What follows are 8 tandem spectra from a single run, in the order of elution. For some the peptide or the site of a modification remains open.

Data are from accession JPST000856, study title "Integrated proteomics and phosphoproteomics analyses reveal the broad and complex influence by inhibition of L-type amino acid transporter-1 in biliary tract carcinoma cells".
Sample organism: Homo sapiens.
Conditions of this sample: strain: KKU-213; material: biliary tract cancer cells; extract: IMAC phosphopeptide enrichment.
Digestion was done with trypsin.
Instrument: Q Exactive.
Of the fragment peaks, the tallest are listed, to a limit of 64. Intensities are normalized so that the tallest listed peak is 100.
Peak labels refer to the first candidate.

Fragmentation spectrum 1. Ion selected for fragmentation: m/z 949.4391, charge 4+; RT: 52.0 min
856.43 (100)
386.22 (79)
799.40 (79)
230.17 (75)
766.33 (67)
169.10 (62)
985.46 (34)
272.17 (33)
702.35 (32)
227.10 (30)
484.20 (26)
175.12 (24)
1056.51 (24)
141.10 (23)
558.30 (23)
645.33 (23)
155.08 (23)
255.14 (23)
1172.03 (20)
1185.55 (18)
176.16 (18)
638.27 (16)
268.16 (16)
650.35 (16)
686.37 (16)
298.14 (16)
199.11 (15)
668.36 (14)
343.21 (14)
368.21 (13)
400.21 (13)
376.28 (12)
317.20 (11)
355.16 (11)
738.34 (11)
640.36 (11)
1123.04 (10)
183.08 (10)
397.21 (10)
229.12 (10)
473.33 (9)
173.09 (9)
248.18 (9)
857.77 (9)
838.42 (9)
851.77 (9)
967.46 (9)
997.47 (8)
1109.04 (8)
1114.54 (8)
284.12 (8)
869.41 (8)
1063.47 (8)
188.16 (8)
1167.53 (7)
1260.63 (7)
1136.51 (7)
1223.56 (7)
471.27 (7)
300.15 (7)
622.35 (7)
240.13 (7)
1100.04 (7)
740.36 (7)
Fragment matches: 175.12 is y1; 272.17 is y2; 343.21 is y3; 471.27 is y4; 558.30 is y5; 645.33 is y6; 702.35 is y7; 799.40 is y8; 400.21 is y8^2+; 856.43 is y9; 985.46 is y10; 1056.51 is y11; 1185.55 is y12; 317.20 is b1; 484.20 is b2; 638.27 is b4; 766.33 is b5; 1063.47 is b8; 255.14 is y2-17; 838.42 is y9-18; 967.46 is y10-18; 1167.53 is y12-18; 386.22 is b2-98; 668.36 is b5-98; 738.34 is a5; 141.10 is AP-28 internal; 155.08 is PG internal; 169.10 is AP internal; 199.11 is PE-28 internal; 227.10 is PE internal; 229.12 is VE internal; 240.13 is AAP internal; 268.16 is PAV internal; 284.12 is GPE internal; 298.14 is PEA internal; 300.15 is AVE internal; 355.16 is QPE internal; 397.21 is PAVE internal; 230.17 is whole tag
Proposed peptide: [TMT6plex]-SS[Phospho]PGQPEAGPEGAQERPSQAAPAVEAEGPGSSQAPR via the M+1 peak
Est. probability: 90%
Modifications: a TMT 6/10/11-plex tag on the N-terminus and phosphorylation on S2
Elemental formula: C151[13C]4H247N47[15N]O61P
Calculated monoisotopic mass: 3792.7543 Da
Taxon: Homo sapiens

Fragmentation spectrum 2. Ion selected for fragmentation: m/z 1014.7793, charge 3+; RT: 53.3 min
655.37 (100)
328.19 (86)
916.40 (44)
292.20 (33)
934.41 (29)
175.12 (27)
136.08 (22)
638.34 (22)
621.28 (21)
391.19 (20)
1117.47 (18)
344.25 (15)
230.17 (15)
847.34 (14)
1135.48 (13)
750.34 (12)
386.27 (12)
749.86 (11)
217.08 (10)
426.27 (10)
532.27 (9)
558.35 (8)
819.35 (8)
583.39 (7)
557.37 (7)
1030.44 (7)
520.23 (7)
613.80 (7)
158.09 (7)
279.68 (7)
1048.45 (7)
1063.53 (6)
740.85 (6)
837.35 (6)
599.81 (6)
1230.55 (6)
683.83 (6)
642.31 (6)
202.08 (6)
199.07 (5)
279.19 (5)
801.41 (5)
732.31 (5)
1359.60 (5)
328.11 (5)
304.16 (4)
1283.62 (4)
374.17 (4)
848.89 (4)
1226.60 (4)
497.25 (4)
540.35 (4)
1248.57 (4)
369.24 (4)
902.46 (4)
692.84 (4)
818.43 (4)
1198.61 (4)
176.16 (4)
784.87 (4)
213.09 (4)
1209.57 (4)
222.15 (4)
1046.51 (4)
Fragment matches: 175.12 is y1; 304.16 is y2; 391.19 is y3; 520.23 is y4; 621.28 is y5; 837.35 is y7; 934.41 is y8; 1048.45 is y9; 1135.48 is y10; 1248.57 is y11; 386.27 is b1; 222.15 is b2^2+; 540.35 is b3; 655.37 is b4; 328.19 is b4^2+; 158.09 is y1-17; 374.17 is y3-17; 732.31 is y6-18; 819.35 is y7-18; 916.40 is y8-18; 1030.44 is y9-18; 1117.47 is y10-18; 1230.55 is y11-18; 1359.60 is y12-18; 426.27 is b2-17; 638.34 is b4-17; 199.07 is SE-18 internal; 202.08 is NS internal; 213.09 is PN[Deamidated] internal; 217.08 is SE internal; 136.08 is immonium Y; 230.17 is whole tag
Proposed peptide: [TMT6plex]-RGPN[Deamidated]Y[Phospho]TSGYGTNSELSNPSETESER
Est. probability: 75%

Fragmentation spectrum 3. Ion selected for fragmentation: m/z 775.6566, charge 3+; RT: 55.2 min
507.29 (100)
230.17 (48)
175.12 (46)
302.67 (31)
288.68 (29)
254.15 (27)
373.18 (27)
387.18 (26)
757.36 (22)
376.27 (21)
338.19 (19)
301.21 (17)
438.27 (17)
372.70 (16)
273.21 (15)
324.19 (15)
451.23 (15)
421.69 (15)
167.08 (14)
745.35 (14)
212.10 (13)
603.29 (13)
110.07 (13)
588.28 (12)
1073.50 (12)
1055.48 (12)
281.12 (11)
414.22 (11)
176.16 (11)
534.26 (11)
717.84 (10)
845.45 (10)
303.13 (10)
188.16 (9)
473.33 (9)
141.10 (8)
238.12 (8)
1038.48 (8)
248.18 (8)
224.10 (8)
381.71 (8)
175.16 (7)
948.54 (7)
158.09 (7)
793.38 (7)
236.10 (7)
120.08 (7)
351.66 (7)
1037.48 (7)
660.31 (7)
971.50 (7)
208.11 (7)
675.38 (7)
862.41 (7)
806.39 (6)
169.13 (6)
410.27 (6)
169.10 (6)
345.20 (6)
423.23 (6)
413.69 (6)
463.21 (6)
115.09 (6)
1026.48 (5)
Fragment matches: 175.12 is y1; 451.23 is y3; 793.38 is y7; 301.21 is b1; 438.27 is b2; 303.13 is b3^2+; 351.66 is b4^2+; 387.18 is b5^2+; 158.09 is y1-17; 534.26 is y4-18; 862.41 is y8-98; 1073.50 is y10-98; 507.29 is b3-98; 254.15 is b3-98^2+; 302.67 is b4-98^2+; 675.38 is b5-98; 338.19 is b5-98^2+; 421.69 is b6-98^2+; 273.21 is a1; 410.27 is a2; 141.10 is PA-28 internal; 169.10 is PA internal; 212.10 is PN internal; 110.07 is immonium H; 120.08 is immonium F; 230.17 is whole tag
Proposed peptide: [TMT6plex]-AHS[Phospho]PAS[Phospho]TLPNS[Phospho]PGSTFER
Est. probability: 50%
Also possible: [TMT6plex]-AHS[Phospho]PAST[Phospho]LPNS[Phospho]PGSTFER [35%]; [TMT6plex]-AHS[Phospho]PAS[Phospho]TLPNSPGST[Phospho]FER [5%]
Too few site-determining ions to place the modification firmly.
Taxon: Homo sapiens

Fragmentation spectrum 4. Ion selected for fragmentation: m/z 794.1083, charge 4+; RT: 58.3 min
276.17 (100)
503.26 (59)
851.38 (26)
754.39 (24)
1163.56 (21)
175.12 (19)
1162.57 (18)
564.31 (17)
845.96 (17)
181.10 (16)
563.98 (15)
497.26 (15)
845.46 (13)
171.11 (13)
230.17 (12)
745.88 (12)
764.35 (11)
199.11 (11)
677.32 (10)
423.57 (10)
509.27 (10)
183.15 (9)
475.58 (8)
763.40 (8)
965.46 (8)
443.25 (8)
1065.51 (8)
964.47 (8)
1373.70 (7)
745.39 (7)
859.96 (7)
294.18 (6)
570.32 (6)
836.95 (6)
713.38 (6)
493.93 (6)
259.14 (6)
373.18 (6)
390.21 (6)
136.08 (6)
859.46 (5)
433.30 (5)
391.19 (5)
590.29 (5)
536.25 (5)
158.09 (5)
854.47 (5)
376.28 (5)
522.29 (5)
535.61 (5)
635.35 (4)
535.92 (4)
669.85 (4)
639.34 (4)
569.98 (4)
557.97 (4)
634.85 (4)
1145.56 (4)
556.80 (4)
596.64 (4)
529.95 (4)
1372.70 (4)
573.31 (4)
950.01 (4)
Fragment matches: 175.12 is y1; 276.17 is y2; 390.21 is y3; 590.29 is y5; 677.32 is y6; 764.35 is y7; 851.38 is y8; 964.47 is y9; 1065.51 is y10; 1162.57 is y11; 1372.70 is y13; 522.29 is b7^2+; 158.09 is y1-17; 259.14 is y2-17; 373.18 is y3-17; 556.80 is b8-98^2+; 634.85 is b9-98^2+; 230.17 is whole tag; 635.35 is b9-98^2+ M+1; 1163.56 is y11 M+1
Proposed peptide: [TMT6plex]-LREQGTES[Phospho]RS[Phospho]ST[Phospho]PLPTISSSAENTR
Est. probability: 30%
Also possible: [TMT6plex]-LREQGTES[Phospho]RSS[Phospho]T[Phospho]PLPTISSSAENTR [30%]; [TMT6plex]-LREQGTES[Phospho]RS[Phospho]S[Phospho]TPLPTISSSAENTR [10%]; [TMT6plex]-LREQGT[Phospho]ESRS[Phospho]ST[Phospho]PLPTISSSAENTR [10%]
Too few site-determining ions to place the modification firmly.
Taxon: Homo sapiens

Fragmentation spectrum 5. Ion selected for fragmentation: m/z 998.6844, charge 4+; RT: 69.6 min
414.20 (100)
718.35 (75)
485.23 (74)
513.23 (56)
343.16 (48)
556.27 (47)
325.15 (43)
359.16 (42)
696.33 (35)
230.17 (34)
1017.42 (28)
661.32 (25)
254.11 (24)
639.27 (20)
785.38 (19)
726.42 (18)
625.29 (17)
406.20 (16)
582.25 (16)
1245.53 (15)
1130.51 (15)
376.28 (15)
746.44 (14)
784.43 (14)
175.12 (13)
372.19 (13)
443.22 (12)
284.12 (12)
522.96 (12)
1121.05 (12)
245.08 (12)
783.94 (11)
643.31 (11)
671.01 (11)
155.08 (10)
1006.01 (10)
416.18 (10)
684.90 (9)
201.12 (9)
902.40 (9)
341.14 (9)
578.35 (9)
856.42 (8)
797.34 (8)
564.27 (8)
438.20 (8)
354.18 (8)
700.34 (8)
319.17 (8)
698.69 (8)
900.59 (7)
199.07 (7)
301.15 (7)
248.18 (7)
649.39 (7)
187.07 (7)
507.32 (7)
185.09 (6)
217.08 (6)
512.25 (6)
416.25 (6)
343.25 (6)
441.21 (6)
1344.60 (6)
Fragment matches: 175.12 is y1; 319.17 is y3; 406.20 is y4; 564.27 is y6; 661.32 is y7; 718.35 is y8; 343.25 is b1; 900.59 is b4; 700.34 is y8-18; 902.40 is y10-98; 1017.42 is y11-98; 1130.51 is y12-98; 1245.53 is y13-98; 1344.60 is y14-98; 684.90 is b8-98^2+; 343.16 is PGTS internal; 230.17 is whole tag
Proposed peptide: [TMT6plex]-IK[TMT6plex]AEERNS[Phospho]TDAEEDT[Phospho]EIVDLDS[Phospho]DGPGTSSGR
Est. probability: 45%
Also possible: [TMT6plex]-IK[TMT6plex]AEERNS[Phospho]T[Phospho]DAEEDTEIVDLDS[Phospho]DGPGTSSGR [35%]; [TMT6plex]-IK[TMT6plex]AEERNST[Phospho]DAEEDT[Phospho]EIVDLDS[Phospho]DGPGTSSGR [10%]
Too few site-determining ions to place the modification firmly.
Taxon: Homo sapiens

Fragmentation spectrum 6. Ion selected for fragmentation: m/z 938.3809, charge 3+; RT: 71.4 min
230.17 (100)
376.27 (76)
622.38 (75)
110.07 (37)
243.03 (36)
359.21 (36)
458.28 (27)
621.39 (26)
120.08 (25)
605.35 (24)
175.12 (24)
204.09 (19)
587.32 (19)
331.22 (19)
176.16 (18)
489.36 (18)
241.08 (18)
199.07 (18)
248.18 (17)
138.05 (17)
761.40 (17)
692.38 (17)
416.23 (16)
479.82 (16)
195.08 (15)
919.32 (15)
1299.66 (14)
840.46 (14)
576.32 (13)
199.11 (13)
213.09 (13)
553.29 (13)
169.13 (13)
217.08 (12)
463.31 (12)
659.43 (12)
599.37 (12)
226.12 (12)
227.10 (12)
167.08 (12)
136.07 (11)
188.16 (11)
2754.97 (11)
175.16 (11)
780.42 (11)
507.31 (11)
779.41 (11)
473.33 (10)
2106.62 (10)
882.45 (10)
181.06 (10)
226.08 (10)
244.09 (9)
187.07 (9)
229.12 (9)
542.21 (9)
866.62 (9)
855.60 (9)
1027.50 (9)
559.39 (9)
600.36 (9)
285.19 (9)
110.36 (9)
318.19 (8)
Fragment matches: 175.12 is y1; 919.32 is y6; 359.21 is b1; 458.28 is b2; 605.35 is b3; 692.38 is b4; 779.41 is b5; 761.40 is b5-18; 331.22 is a1; 120.08 is immonium F; 136.07 is immonium Y; 230.17 is whole tag; 780.42 is b5 M+1
Proposed peptide: [TMT6plex]-EVFSSC[Carbamidomethyl]S[Phospho]SEVVLSGDDEEY[Phospho]QR via the M+2 peak
Est. probability: 30%
Also possible: [TMT6plex]-EVFSSC[Carbamidomethyl]SSEVVLS[Phospho]GDDEEY[Phospho]QR via the M+2 peak [30%]; [TMT6plex]-EVFSSC[Carbamidomethyl]SS[Phospho]EVVLSGDDEEY[Phospho]QR via the M+2 peak [20%]
Too few site-determining ions to place the modification firmly.

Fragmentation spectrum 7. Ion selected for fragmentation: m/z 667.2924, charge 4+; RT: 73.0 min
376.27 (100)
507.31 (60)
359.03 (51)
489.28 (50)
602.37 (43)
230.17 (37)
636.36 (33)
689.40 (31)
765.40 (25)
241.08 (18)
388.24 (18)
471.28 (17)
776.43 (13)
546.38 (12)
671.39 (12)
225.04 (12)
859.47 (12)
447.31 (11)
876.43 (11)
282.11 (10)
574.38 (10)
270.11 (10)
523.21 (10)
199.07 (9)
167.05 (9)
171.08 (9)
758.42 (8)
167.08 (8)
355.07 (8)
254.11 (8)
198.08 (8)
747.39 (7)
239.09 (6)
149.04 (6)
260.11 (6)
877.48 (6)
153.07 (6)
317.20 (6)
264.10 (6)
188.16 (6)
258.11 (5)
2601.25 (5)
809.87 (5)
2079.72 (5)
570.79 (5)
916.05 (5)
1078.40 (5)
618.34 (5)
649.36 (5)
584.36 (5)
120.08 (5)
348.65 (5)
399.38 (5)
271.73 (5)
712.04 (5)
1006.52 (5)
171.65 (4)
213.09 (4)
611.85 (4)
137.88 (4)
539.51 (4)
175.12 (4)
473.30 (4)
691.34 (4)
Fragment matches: 376.27 is y1; 507.31 is y2; 636.36 is y3; 765.40 is y4; 317.20 is b1; 388.24 is b2; 489.28 is b3; 602.37 is b4; 689.40 is b5; 776.43 is b6; 877.48 is b7; 1006.52 is b8; 618.34 is y3-18; 747.39 is y4-18; 876.43 is y5-17; 471.28 is b3-18; 584.36 is b4-18; 671.39 is b5-18; 758.42 is b6-18; 859.47 is b7-18; 574.38 is a4; 258.11 is QE internal; 260.11 is MQ internal; 230.17 is whole tag
Proposed peptide: [TMT6plex]-SATLSSTES[Phospho]TAS[Phospho]EMQEEMK[TMT6plex] via the M+1 peak
Est. probability: 40%
Also possible: [TMT6plex]-SATLSSTES[Phospho]T[Phospho]ASEMQEEMK[TMT6plex] via the M+1 peak [30%]; [TMT6plex]-SATLSSTEST[Phospho]AS[Phospho]EMQEEMK[TMT6plex] via the M+1 peak [30%]
Too few site-determining ions to place the modification firmly.
Taxon: Homo sapiens

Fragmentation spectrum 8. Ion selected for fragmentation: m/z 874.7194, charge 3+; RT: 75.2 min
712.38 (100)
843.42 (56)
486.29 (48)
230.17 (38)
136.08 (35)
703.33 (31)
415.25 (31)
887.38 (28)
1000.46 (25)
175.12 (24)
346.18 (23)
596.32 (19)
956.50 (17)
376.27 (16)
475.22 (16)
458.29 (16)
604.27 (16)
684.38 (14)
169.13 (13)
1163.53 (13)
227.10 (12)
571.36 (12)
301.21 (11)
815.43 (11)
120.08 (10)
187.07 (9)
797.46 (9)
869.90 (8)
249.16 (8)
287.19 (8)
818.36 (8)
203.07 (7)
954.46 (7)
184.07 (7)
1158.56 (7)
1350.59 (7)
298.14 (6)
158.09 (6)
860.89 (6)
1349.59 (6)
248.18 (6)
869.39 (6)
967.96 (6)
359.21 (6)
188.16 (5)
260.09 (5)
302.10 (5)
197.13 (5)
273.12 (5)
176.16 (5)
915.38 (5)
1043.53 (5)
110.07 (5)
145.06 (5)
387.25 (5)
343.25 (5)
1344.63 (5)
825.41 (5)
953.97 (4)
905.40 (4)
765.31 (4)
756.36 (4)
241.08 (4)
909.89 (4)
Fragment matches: 175.12 is y1; 346.18 is y3; 475.22 is y4; 604.27 is y5; 703.33 is y6; 818.36 is y7; 301.21 is b1; 415.25 is b2; 486.29 is b3; 712.38 is b5; 158.09 is y1-17; 887.38 is y8-98; 1000.46 is y9-98; 1163.53 is y10-98; 1349.59 is y12-98; 387.25 is a2; 458.29 is a3; 684.38 is a5; 187.07 is GE internal; 203.07 is SD internal; 227.10 is PE internal; 260.09 is SDG internal; 298.14 is APE internal; 302.10 is DGE internal; 136.08 is immonium Y; 230.17 is whole tag; 1350.59 is y12-98 M+1
Proposed peptide: [TMT6plex]-ANAPEM[Oxidation]LSDGEYIS[Phospho]DVEEGNR via the M+1 peak
Est. probability: 99%
Modifications: a TMT 6/10/11-plex tag on the N-terminus, oxidation on M6 and phosphorylation on S14
Elemental formula: C102[13C]4H167N27[15N]O45PS
Calculated monoisotopic mass: 2620.1203 Da
Taxon: Homo sapiens